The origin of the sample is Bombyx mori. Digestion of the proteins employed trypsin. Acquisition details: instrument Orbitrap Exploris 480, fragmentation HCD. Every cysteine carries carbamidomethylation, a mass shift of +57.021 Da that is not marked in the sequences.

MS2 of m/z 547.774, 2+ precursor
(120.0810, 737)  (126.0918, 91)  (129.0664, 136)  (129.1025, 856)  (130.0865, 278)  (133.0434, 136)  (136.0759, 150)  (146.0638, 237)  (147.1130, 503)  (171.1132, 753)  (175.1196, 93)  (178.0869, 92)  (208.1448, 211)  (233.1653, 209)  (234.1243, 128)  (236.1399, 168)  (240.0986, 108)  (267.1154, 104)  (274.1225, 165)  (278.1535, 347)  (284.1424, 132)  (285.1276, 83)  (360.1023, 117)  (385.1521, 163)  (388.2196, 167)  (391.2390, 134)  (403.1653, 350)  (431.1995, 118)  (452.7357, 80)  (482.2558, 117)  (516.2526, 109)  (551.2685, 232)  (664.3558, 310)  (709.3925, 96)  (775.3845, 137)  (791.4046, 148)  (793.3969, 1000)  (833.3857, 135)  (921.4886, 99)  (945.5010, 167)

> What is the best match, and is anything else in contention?
[+26.0157]-M[+15.9949]KELCIMK - good

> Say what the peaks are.
y1 147.1130, y2 278.1535, y3 391.2390, y4 551.2685, y5 664.3558, y6 793.3969, y7 921.4886, b3 431.1995, y1-18 129.1025, y1-17 130.0865, y6-18 775.3845, y7-17^2+ 452.7357, b2-18 284.1424, b2-17 285.1276, a1 146.0638, internal ELC-18 385.1521, internal ELC 403.1653, internal ELCI 516.2526, imm. C(cam) 133.0434

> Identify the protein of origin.
Sex-specific storage-protein 1 (SP1, P09179), residues 39 to 46 (other genes whose proteins hold it: 1).

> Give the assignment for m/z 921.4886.
m/z 921.4886 represents y7, namely the last 7 residues (KELCIMK), charge 1+.

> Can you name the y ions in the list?
y1, y2, y3, y4, y5, y6 and y7.

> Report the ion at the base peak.
m/z 793.3969 is labelled y6, which refers to the last 6 residues (ELCIMK), charge 1+.